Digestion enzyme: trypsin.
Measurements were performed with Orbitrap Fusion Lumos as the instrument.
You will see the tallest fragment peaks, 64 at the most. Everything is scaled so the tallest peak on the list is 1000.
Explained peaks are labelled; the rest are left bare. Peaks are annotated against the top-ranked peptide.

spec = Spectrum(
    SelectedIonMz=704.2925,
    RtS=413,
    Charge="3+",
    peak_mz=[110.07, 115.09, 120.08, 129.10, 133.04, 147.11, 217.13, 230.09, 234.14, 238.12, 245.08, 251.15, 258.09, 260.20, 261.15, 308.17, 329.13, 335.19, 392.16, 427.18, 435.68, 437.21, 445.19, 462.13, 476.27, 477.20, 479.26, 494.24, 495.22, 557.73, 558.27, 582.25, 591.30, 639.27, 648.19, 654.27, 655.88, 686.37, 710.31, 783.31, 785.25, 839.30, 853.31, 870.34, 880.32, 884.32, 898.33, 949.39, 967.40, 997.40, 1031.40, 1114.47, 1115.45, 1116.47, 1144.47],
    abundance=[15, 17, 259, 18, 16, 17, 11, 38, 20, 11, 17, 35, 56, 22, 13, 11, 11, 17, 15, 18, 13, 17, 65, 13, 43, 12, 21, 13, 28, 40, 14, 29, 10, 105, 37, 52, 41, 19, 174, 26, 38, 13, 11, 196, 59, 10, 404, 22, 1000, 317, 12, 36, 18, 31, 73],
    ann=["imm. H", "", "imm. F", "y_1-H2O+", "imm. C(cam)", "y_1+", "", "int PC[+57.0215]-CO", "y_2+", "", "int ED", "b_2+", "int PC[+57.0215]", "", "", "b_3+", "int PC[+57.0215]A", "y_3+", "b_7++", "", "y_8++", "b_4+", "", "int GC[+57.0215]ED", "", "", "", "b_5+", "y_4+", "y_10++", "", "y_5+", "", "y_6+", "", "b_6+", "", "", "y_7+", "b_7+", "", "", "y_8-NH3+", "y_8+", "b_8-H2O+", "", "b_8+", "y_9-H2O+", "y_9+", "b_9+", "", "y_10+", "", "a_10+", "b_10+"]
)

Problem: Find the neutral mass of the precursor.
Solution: Subtract 1.00728 from the m/z and multiply the result by 3: 2109.856 Da.

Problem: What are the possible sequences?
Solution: LHGEGC[+57.0215]EDVFPC[+57.0215]AGSC[+57.0215]TSK (99%)

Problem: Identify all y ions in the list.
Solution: y1, y2, y3, y4, y5, y6, y7, y8, y9 and y10.

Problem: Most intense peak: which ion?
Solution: Ion: y_9+. m/z: 967.40. Corresponds to the last 9 residues (PCAGSCTSK), charge 1+.

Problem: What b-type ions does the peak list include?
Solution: b2, b3, b4, b5, b6, b7, b8, b9 and b10.